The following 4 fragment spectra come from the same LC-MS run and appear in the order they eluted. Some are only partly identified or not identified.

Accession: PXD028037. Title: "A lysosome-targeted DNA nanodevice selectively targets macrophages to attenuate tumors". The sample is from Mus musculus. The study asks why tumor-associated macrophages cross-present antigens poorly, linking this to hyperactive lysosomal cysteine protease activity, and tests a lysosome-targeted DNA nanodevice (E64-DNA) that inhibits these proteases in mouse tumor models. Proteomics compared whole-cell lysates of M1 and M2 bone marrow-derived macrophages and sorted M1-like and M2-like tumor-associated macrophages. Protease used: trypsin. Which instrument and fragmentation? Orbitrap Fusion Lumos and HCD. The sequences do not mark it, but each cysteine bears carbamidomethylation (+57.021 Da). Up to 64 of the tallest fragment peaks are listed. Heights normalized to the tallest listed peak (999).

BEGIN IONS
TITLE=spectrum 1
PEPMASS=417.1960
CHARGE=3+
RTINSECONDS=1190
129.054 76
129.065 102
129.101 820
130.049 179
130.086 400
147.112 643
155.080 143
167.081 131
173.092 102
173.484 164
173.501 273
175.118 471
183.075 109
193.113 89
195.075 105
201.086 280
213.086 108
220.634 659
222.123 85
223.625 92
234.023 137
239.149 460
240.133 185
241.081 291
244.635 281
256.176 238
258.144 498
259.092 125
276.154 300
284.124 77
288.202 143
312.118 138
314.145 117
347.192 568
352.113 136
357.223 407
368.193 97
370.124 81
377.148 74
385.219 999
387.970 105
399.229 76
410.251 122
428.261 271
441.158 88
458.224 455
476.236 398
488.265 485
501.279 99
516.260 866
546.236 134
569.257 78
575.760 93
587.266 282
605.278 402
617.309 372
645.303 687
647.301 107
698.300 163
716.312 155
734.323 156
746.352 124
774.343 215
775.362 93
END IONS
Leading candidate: VREMEEEAEK
Match confidence: firm
PTMs: none | Share of listed intensity explained: 69% | Measured neutral mass: 1248.566 Da
Fragment assignments: 147.112 is y1 | 276.154 is y2 | 347.192 is y3 | 476.236 is y4 | 605.278 is y5 | 734.323 is y6 | 575.760 is y9++ | 256.176 is b2 | 385.219 is b3 | 193.113 is b3++ | 516.260 is b4 | 645.303 is b5 | 774.343 is b6 | 129.101 is y1-H2O | 130.086 is y1-NH3 | 258.144 is y2-H2O | 458.224 is y4-H2O | 587.266 is y5-H2O | 716.312 is y6-H2O | 239.149 is b2-NH3 | 368.193 is b3-NH3 | 314.145 is b5-H2O++ | 357.223 is a3 | 488.265 is a4 | 617.309 is a5 | 746.352 is a6 | 173.092 is int EA-CO | 183.075 is int EA-H2O | 201.086 is int EA | 241.081 is int EE-H2O | 259.092 is int EE | 546.236 is int REME

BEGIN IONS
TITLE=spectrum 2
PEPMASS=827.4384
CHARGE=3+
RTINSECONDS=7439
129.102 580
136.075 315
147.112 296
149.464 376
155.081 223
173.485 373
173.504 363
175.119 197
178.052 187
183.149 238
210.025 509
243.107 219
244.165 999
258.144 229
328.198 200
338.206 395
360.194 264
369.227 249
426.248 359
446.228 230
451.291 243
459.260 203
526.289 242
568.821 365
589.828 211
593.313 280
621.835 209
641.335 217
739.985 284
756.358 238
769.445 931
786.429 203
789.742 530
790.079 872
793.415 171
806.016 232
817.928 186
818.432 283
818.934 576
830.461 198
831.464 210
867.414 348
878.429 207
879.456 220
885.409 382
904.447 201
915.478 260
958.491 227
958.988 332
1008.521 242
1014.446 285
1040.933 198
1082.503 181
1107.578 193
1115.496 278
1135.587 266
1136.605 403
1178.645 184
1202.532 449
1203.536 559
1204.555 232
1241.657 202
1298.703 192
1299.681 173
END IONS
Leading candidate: LPGPTVSASYSLEYGKAELEIQK
Match confidence: fair
Measured neutral mass: 2479.293 Da
Fragment assignments: 147.112 is y1 | 830.461 is y7 | 1178.645 is y10 | 589.828 is y10++ | 879.456 is y15++ | 958.491 is y17++ | 1135.587 is y21++ | 789.742 is y22+++ | 129.102 is y1-H2O | 258.144 is y2-NH3 | 183.149 is a2 | 136.075 is Y immonium | 790.079 is y22+++ iso1 | 831.464 is y7 iso1 | 958.988 is y17++ iso1

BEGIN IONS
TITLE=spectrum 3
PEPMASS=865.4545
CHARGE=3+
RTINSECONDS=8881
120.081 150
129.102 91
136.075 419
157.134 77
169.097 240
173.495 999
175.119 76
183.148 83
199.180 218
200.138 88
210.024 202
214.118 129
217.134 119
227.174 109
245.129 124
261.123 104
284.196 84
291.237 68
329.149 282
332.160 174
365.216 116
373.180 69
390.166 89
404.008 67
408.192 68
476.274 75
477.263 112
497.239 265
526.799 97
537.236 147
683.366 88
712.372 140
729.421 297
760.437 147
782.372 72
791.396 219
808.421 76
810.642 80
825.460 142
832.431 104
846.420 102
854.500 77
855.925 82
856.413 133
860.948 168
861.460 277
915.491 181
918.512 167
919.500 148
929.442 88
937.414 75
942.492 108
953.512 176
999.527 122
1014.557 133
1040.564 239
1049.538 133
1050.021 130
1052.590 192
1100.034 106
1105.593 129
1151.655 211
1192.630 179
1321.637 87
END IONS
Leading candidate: RPNSGSLIQVVTTDGKTELTPAYF
Match confidence: good
PTMs: none | Share of listed intensity explained: 29% | Organism: Mus musculus | Measured neutral mass: 2593.342 Da
Fragment assignments: 329.149 is y2 | 497.239 is y4 | 712.372 is b7 | 825.460 is b8 | 953.512 is b9 | 477.263 is b9++ | 1052.590 is b10 | 526.799 is b10++ | 1151.655 is b11 | 942.492 is b18++ | 808.421 is b8-NH3 | 1040.564 is b20-H2O++ | 332.160 is int PAY | 120.081 is F immonium | 136.075 is Y immonium

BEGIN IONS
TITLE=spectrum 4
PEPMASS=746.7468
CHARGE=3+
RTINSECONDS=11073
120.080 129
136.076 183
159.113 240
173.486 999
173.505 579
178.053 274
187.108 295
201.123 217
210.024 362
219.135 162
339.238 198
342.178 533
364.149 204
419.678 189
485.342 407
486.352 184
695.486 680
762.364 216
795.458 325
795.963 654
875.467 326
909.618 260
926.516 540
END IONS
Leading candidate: VSVTFDPFCYLTLPLPLKK
Match confidence: good
PTMs: only the fixed ones | Share of listed intensity explained: 42% | Organism: Mus musculus | Measured neutral mass: 2237.219 Da
Fragment assignments: 485.342 is y4 | 695.486 is y6 | 909.618 is y8 | 795.458 is y13++ | 926.516 is y15++ | 187.108 is b2 | 159.113 is a2 | 339.238 is int PLK | 364.149 is int TFD | 120.080 is F immonium | 136.076 is Y immonium